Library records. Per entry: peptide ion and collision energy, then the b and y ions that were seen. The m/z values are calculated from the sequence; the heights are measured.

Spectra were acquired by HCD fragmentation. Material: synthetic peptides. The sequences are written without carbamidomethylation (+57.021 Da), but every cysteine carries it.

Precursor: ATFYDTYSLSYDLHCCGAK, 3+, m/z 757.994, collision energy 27
147.113  5.0 y1
173.092  16.0 b2
423.191  4.0 y7++
435.202  4.0 y4
595.233  12.0 y5
605.753  15.0 y10++
662.295  13.0 y11++
705.811  37.0 y12++
732.292  15.0 y6
787.342  36.0 y13++
837.866  40.0 y14++
845.376  16.0 y7
895.380  100.0 y15++
960.403  17.0 y8
976.911  89.0 y16++
1050.446  45.0 y17++
1123.466  18.0 y9
1210.498  33.0 y10
1410.614  14.0 y12

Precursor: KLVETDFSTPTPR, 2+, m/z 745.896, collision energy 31
175.119  6.2 y1
242.186  18.8 b2
272.172  10.4 y2
341.255  25.0 b3
470.272  27.1 y4
571.320  16.7 y5
658.352  27.1 y6
686.372  12.5 b6
805.420  56.2 y7
833.440  4.2 b7
920.447  41.7 y8
1021.495  77.1 y9
1150.537  85.4 y10
1219.620  2.1 b11
1249.606  100.0 y11
1362.690  39.6 y12

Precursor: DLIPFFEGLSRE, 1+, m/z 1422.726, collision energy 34
229.118  6.0 b2
304.162  5.0 y2
342.202  6.0 b3
391.194  8.0 y3
439.255  6.0 b4
504.278  4.0 y4
561.299  90.0 y5
586.324  3.0 b5
690.342  6.0 y6
733.392  4.0 b6
837.410  6.0 y7
919.456  6.0 b8
1032.540  4.0 b9
1081.531  23.0 y9
1194.615  7.0 y10
1275.673  16.0 b11
1307.699  100.0 y11

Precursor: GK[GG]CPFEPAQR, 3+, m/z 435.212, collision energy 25
175.119  4.0 y1
236.137  30.0 y4++
300.167  4.0 b2
303.178  4.0 y2
352.663  2.0 b5++
374.215  8.0 y3
417.184  4.0 b6++
422.719  2.0 y7++
460.197  13.0 b3
471.267  100.0 y4
502.735  3.0 y8++
557.250  5.0 b4
600.310  15.0 y5
704.318  12.0 b5
747.378  2.0 y6
833.361  4.0 b6

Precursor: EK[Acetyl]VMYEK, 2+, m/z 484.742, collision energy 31
147.113  41.0 y1
276.155  49.0 y2
300.155  22.0 b2
399.224  9.0 b3
420.220  6.0 y6++
439.219  88.0 y3
530.264  2.0 b4
570.259  100.0 y4
669.328  93.0 y5
839.433  4.0 y6

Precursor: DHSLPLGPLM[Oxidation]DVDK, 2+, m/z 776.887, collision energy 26
147.113  3.0 y1
253.093  40.0 b2
262.140  4.0 y2
340.125  31.0 b3
361.208  3.0 y3
453.209  37.0 b4
476.235  2.0 y4
550.262  1.0 b5
550.786  3.0 y10++
607.328  1.0 y11++
623.271  2.0 y5
663.346  6.0 b6
719.374  6.0 y13++
720.367  4.0 b7
833.407  8.0 y7
890.429  16.0 y8
930.504  1.0 b9
1003.513  4.0 y9
1077.540  1.0 b10
1100.566  100.0 y10
1213.650  12.0 y11
1291.635  2.0 b12
1300.682  17.0 y12

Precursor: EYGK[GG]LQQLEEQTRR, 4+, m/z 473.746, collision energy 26
175.119  2.0 y1
280.667  2.0 y4++
293.113  2.0 b2
311.170  2.0 y7+++
345.188  8.0 y5++
353.182  2.0 b5++
353.856  1.0 y8+++
396.542  3.0 y9+++
409.709  32.0 y6++
434.237  3.0 y10+++
466.251  69.0 y7++
514.950  9.0 y11+++
530.281  100.0 y8++
533.957  19.0 y12+++
588.311  6.0 y13+++
594.310  34.0 y9++
650.852  19.0 y10++
705.357  3.0 b5
833.415  1.0 b6